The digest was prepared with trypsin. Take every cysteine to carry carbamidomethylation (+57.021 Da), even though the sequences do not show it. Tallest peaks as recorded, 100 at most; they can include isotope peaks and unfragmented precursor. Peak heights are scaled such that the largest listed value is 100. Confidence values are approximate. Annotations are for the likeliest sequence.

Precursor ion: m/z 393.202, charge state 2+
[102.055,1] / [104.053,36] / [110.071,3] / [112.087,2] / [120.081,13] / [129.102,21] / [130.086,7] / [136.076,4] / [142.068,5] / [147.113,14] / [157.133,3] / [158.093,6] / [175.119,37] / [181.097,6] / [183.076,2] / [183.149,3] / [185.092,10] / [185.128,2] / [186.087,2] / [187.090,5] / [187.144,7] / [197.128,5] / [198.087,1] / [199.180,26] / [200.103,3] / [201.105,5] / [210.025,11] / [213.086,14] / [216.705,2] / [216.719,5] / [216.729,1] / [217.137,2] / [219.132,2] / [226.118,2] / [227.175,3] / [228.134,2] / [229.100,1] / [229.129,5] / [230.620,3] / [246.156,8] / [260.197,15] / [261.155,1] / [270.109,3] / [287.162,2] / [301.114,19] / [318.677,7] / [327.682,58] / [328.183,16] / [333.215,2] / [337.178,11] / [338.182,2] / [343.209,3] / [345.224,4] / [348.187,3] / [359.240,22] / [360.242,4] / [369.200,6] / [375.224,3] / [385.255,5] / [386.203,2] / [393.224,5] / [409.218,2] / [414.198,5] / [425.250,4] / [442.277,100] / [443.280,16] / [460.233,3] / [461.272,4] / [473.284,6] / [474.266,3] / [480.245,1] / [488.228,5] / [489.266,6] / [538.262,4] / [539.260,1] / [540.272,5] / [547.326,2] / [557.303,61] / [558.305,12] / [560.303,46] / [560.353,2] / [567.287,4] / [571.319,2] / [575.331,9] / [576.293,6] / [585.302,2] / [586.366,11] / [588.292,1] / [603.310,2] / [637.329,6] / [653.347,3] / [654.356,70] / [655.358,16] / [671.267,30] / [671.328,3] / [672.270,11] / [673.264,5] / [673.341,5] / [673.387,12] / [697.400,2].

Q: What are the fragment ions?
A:
y1 +R: 175.119
y3 +PL: 385.255
y4 +G: 442.277
y5 +D: 557.303
y6 +P: 654.356
y6^2: 327.682
b2 +MP: 229.100
y1-17: 158.093
y4-17: 425.250
y5-17: 540.272
y6-17: 637.329
y6-18^2: 318.677
a2: 201.105
internal-PD-28: 185.092
internal-PD: 213.086
internal-PDG: 270.109
internal-PDGPL: 480.245
immonium M: 104.053
immonium R-17: 112.087
y6^2 13C: 328.183
y4 13C: 443.280
y5 13C: 558.305
y6 13C: 655.358

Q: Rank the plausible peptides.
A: MPDGPLR - 0.95

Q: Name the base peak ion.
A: The m/z 442.277 peak is y4, meaning the last 4 residues (GPLR), charge 1+.

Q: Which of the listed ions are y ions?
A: y1, y3, y4, y5 and y6.